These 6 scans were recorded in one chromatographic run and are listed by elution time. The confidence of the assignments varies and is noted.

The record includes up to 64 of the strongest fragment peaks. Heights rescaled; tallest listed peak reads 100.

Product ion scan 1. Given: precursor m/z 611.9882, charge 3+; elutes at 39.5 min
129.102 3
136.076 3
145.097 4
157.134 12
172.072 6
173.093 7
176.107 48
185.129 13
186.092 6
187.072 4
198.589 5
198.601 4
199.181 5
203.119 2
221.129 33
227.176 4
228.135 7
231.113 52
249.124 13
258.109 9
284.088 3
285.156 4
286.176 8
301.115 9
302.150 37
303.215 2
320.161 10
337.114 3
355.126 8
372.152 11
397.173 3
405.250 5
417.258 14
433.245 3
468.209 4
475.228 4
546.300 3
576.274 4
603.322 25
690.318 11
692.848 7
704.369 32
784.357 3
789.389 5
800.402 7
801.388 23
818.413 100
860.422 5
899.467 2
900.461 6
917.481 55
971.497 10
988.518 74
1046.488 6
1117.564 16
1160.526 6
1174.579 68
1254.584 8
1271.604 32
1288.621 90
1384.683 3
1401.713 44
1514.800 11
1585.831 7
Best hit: FTALLNGEAVNTGENRK (prob. 99%)
Modifications: none; Intensity explained: 83%; Cleavages seen: 14 of 16
Explained peaks:
129.102 3 y1-H2O+
136.076 3 unassigned
145.097 4 int. TA-CO
157.134 12 int. AL-CO
172.072 6 int. NG
173.093 7 int. TA
176.107 48 unassigned
185.129 13 int. AL
186.092 6 unassigned
187.072 4 int. GE
198.589 5 unassigned
198.601 4 unassigned
199.181 5 int. LL-CO
203.119 2 unassigned
221.129 33 a2+
227.176 4 int. LL
228.135 7 int. LN
231.113 52 b2-H2O+
249.124 13 b2+
258.109 9 int. GEA
284.088 3 unassigned
285.156 4 int. LNG
286.176 8 int. TAL
301.115 9 int. NGE
302.150 37 b3-H2O+
303.215 2 y2+
320.161 10 b3+
337.114 3 unassigned
355.126 8 unassigned
372.152 11 int. NGEA
397.173 3 unassigned
405.250 5 a4+
417.258 14 y3+
433.245 3 b4+
468.209 4 unassigned
475.228 4 unassigned
546.300 3 y4+
576.274 4 unassigned
603.322 25 y5+
690.318 11 unassigned
692.848 7 y13-NH3++
704.369 32 y6+
784.357 3 unassigned
789.389 5 unassigned
800.402 7 y7-H2O+
801.388 23 y7-NH3+
818.413 100 y7+
860.422 5 unassigned
899.467 2 b9-H2O+
900.461 6 unassigned
917.481 55 b9+
971.497 10 y9-NH3+
988.518 74 y9+
1046.488 6 unassigned
1117.564 16 y10+
1160.526 6 unassigned
1174.579 68 y11+
1254.584 8 unassigned
1271.604 32 unassigned
1288.621 90 y12+
1384.683 3 y13-NH3+
1401.713 44 y13+
1514.800 11 y14+
1585.831 7 y15+

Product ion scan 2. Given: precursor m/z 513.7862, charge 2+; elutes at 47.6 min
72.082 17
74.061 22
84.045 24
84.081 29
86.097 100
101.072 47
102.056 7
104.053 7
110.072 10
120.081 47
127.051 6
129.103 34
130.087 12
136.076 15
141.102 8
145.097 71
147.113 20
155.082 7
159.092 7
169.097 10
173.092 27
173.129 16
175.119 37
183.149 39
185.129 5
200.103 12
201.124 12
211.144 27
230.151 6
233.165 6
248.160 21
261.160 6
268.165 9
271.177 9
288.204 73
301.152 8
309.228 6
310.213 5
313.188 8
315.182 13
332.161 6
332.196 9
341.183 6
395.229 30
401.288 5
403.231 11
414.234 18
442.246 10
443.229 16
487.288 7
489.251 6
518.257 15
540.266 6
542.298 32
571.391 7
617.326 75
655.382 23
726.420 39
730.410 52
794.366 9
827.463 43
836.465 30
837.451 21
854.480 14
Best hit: TAQALFFTK (prob. 99%)
Modifications: none; Intensity explained: 51%; Cleavages seen: 7 of 8
Explained peaks:
72.082 17 unassigned
74.061 22 a1+
84.045 24 Imm-Q-NH3
84.081 29 Imm-K-NH3
86.097 100 Imm-L/I
101.072 47 Imm-Q
102.056 7 unassigned
104.053 7 unassigned
110.072 10 unassigned
120.081 47 Imm-F
127.051 6 unassigned
129.103 34 y1-H2O+
130.087 12 y1-NH3+
136.076 15 unassigned
141.102 8 unassigned
145.097 71 a2+
147.113 20 y1+
155.082 7 b2-H2O+
159.092 7 unassigned
169.097 10 unassigned
173.092 27 b2+
173.129 16 unassigned
175.119 37 unassigned
183.149 39 unassigned
185.129 5 unassigned
200.103 12 unassigned
201.124 12 unassigned
211.144 27 unassigned
230.151 6 y2-H2O+
233.165 6 unassigned
248.160 21 y2+
261.160 6 unassigned
268.165 9 unassigned
271.177 9 unassigned
288.204 73 unassigned
301.152 8 b3+
309.228 6 unassigned
310.213 5 unassigned
313.188 8 int. QAL
315.182 13 unassigned
332.161 6 unassigned
332.196 9 int. ALF
341.183 6 unassigned
395.229 30 y3+
401.288 5 unassigned
403.231 11 unassigned
414.234 18 unassigned
442.246 10 unassigned
443.229 16 unassigned
487.288 7 unassigned
489.251 6 unassigned
518.257 15 unassigned
540.266 6 unassigned
542.298 32 y4+
571.391 7 unassigned
617.326 75 unassigned
655.382 23 y5+
726.420 39 y6+
730.410 52 unassigned
794.366 9 unassigned
827.463 43 unassigned
836.465 30 y7-H2O+
837.451 21 y7-NH3+
854.480 14 y7+
Probable second peptide in the scan: LSPLVDDIR (2+), giving 175.119 -> y1+, 201.124 -> b2+, 288.204 -> y2+, 403.231 -> y3+, 518.257 -> y4+, 617.326 -> y5+, 730.410 -> y6+, 827.463 -> y7+

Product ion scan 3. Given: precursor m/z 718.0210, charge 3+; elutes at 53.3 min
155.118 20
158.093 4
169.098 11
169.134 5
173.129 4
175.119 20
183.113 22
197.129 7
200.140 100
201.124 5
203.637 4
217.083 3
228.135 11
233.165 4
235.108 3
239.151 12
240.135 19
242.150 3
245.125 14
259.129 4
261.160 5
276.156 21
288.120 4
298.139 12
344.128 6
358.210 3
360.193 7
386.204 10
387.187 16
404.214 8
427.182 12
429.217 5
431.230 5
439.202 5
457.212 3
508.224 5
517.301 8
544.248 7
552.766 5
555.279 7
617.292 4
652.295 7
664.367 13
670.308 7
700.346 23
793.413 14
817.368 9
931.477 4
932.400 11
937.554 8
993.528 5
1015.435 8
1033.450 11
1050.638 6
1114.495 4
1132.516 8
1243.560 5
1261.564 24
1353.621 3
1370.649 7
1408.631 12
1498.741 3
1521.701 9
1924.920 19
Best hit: NIPAEEKDFDTVEFIQKE (prob. 99%)
Modifications: none; Intensity explained: 44%; Cleavages seen: 9 of 17
Explained peaks:
155.118 20 unassigned
158.093 4 unassigned
169.098 11 unassigned
169.134 5 unassigned
173.129 4 unassigned
175.119 20 unassigned
183.113 22 unassigned
197.129 7 unassigned
200.140 100 a2+
201.124 5 unassigned
203.637 4 unassigned
217.083 3 unassigned
228.135 11 b2+
233.165 4 unassigned
235.108 3 unassigned
239.151 12 unassigned
240.135 19 unassigned
242.150 3 unassigned
245.125 14 unassigned
259.129 4 y2-NH3+
261.160 5 unassigned
276.156 21 y2+
288.120 4 unassigned
298.139 12 int. PAE
344.128 6 unassigned
358.210 3 unassigned
360.193 7 unassigned
386.204 10 y3-H2O+
387.187 16 y3-NH3+
404.214 8 y3+
427.182 12 int. PAEE
429.217 5 unassigned
431.230 5 unassigned
439.202 5 unassigned
457.212 3 unassigned
508.224 5 unassigned
517.301 8 y4+
544.248 7 unassigned
552.766 5 unassigned
555.279 7 int. PAEEK
617.292 4 unassigned
652.295 7 unassigned
664.367 13 y5+
670.308 7 int. PAEEKD
700.346 23 unassigned
793.413 14 y6+
817.368 9 unassigned
931.477 4 unassigned
932.400 11 unassigned
937.554 8 unassigned
993.528 5 y8+
1015.435 8 unassigned
1033.450 11 unassigned
1050.638 6 unassigned
1114.495 4 unassigned
1132.516 8 unassigned
1243.560 5 b11-NH3+
1261.564 24 unassigned
1353.621 3 y11-NH3+
1370.649 7 y11+
1408.631 12 unassigned
1498.741 3 y12+
1521.701 9 unassigned
1924.920 19 y16+

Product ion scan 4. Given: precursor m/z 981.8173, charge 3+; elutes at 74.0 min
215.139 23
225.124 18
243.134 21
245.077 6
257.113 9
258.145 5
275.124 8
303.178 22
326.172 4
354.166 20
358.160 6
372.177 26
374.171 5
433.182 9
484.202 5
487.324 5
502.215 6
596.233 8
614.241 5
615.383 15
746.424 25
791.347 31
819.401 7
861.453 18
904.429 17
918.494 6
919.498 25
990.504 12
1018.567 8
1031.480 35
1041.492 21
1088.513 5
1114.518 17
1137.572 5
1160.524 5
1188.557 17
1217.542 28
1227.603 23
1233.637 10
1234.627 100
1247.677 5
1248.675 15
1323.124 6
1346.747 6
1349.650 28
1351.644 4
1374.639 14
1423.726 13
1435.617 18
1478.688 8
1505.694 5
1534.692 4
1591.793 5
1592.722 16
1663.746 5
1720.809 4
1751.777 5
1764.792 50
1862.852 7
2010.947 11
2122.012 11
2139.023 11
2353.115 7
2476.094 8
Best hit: SVLGSFDVQIESEEPFGDRDLAYEIK (prob. 60%); else another sequence or form (prob. 40%)
Explained peaks:
215.139 23 unassigned
225.124 18 unassigned
243.134 21 unassigned
245.077 6 unassigned
257.113 9 unassigned
258.145 5 unassigned
275.124 8 unassigned
303.178 22 unassigned
326.172 4 unassigned
354.166 20 unassigned
358.160 6 unassigned
372.177 26 unassigned
374.171 5 unassigned
433.182 9 unassigned
484.202 5 unassigned
487.324 5 unassigned
502.215 6 unassigned
596.233 8 unassigned
614.241 5 unassigned
615.383 15 unassigned
746.424 25 unassigned
791.347 31 unassigned
819.401 7 unassigned
861.453 18 unassigned
904.429 17 unassigned
918.494 6 unassigned
919.498 25 unassigned
990.504 12 unassigned
1018.567 8 unassigned
1031.480 35 unassigned
1041.492 21 unassigned
1088.513 5 unassigned
1114.518 17 unassigned
1137.572 5 unassigned
1160.524 5 unassigned
1188.557 17 unassigned
1217.542 28 unassigned
1227.603 23 unassigned
1233.637 10 unassigned
1234.627 100 unassigned
1247.677 5 unassigned
1248.675 15 unassigned
1323.124 6 unassigned
1346.747 6 unassigned
1349.650 28 unassigned
1351.644 4 unassigned
1374.639 14 b13-NH3+
1423.726 13 y12+
1435.617 18 unassigned
1478.688 8 unassigned
1505.694 5 unassigned
1534.692 4 unassigned
1591.793 5 unassigned
1592.722 16 unassigned
1663.746 5 unassigned
1720.809 4 unassigned
1751.777 5 unassigned
1764.792 50 unassigned
1862.852 7 unassigned
2010.947 11 y17+
2122.012 11 y18-NH3+
2139.023 11 y18+
2353.115 7 y20+
2476.094 8 unassigned

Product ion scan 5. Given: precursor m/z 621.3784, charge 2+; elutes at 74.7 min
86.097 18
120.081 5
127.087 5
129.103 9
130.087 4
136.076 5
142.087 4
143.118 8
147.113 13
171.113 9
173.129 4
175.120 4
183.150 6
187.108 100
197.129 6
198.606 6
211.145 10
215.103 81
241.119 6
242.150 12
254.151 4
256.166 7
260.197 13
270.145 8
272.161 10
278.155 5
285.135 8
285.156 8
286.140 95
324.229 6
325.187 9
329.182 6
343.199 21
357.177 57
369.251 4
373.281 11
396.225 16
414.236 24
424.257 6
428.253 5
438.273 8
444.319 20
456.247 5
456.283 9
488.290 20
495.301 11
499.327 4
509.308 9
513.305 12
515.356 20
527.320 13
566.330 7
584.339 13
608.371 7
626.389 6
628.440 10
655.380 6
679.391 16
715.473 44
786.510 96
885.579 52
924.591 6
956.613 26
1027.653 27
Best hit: DVAAVASLAAILK (prob. 99%)
Modifications: none; Intensity explained: 73%; Cleavages seen: 11 of 12
Explained peaks:
86.097 18 Imm-L/I
120.081 5 unassigned
127.087 5 unassigned
129.103 9 y1-H2O+
130.087 4 y1-NH3+
136.076 5 unassigned
142.087 4 unassigned
143.118 8 int. VA-CO
147.113 13 y1+
171.113 9 int. VA
173.129 4 unassigned
175.120 4 unassigned
183.150 6 unassigned
187.108 100 a2+
197.129 6 unassigned
198.606 6 unassigned
211.145 10 unassigned
215.103 81 b2+
241.119 6 unassigned
242.150 12 int. VAA
254.151 4 int. ASL-H2O
256.166 7 int. LAA
260.197 13 y2+
270.145 8 unassigned
272.161 10 int. ASL
278.155 5 unassigned
285.135 8 unassigned
285.156 8 unassigned
286.140 95 b3+
324.229 6 unassigned
325.187 9 unassigned
329.182 6 a4+
343.199 21 int. ASLA
357.177 57 b4+
369.251 4 int. LAAI
373.281 11 y3+
396.225 16 unassigned
414.236 24 unassigned
424.257 6 unassigned
428.253 5 a5+
438.273 8 unassigned
444.319 20 y4+
456.247 5 b5+
456.283 9 unassigned
488.290 20 unassigned
495.301 11 unassigned
499.327 4 unassigned
509.308 9 unassigned
513.305 12 unassigned
515.356 20 y5+
527.320 13 unassigned
566.330 7 unassigned
584.339 13 unassigned
608.371 7 unassigned
626.389 6 unassigned
628.440 10 y6+
655.380 6 unassigned
679.391 16 unassigned
715.473 44 y7+
786.510 96 y8+
885.579 52 y9+
924.591 6 unassigned
956.613 26 y10+
1027.653 27 y11+

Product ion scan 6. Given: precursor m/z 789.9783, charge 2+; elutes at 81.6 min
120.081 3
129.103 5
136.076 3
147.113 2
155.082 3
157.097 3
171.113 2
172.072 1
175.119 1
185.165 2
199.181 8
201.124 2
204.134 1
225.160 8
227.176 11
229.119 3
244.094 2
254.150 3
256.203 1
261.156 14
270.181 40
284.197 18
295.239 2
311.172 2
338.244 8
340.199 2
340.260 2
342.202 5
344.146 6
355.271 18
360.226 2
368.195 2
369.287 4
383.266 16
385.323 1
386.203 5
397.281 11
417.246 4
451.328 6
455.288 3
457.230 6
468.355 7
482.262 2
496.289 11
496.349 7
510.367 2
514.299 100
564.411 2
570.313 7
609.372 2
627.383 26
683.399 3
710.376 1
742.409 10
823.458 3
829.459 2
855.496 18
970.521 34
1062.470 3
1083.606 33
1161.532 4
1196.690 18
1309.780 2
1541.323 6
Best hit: VGLILLDLDLPGVGGK (prob. 99%)
Modifications: none; Intensity explained: 82%; Cleavages seen: 14 of 15
Explained peaks:
120.081 3 unassigned
129.103 5 a2+
136.076 3 unassigned
147.113 2 y1+
155.082 3 int. PG
157.097 3 b2+
171.113 2 int. GL
172.072 1 unassigned
175.119 1 unassigned
185.165 2 unassigned
199.181 8 int. LI-CO
201.124 2 int. LD-CO
204.134 1 y2+
225.160 8 unassigned
227.176 11 int. LI
229.119 3 int. LD
244.094 2 unassigned
254.150 3 int. PGV
256.203 1 unassigned
261.156 14 y3+
270.181 40 b3+
284.197 18 int. GLI
295.239 2 unassigned
311.172 2 int. PGVG
338.244 8 unassigned
340.199 2 unassigned
340.260 2 int. LIL
342.202 5 int. LLD
344.146 6 int. DLD
355.271 18 a4+
360.226 2 y4+
368.195 2 int. PGVGG
369.287 4 unassigned
383.266 16 b4+
385.323 1 unassigned
386.203 5 unassigned
397.281 11 int. GLIL
417.246 4 y5+
451.328 6 unassigned
455.288 3 int. ILLD
457.230 6 int. LDLD
468.355 7 a5+
482.262 2 unassigned
496.289 11 unassigned
496.349 7 b5+
510.367 2 unassigned
514.299 100 y6+
564.411 2 unassigned
570.313 7 unassigned
609.372 2 unassigned
627.383 26 y7+
683.399 3 unassigned
710.376 1 unassigned
742.409 10 y8+
823.458 3 unassigned
829.459 2 unassigned
855.496 18 y9+
970.521 34 y10+
1062.470 3 unassigned
1083.606 33 y11+
1161.532 4 unassigned
1196.690 18 y12+
1309.780 2 y13+
1541.323 6 unassigned

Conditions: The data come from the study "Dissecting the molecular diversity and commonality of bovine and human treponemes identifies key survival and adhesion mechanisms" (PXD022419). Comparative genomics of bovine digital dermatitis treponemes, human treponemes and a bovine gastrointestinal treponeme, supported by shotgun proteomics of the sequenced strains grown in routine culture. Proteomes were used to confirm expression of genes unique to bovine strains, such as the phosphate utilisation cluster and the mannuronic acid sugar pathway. Sample conditions: organism: Treponema phagedenis; material: cell pellet. The digest was prepared with trypsin. Measurements were performed with Q Exactive as the instrument.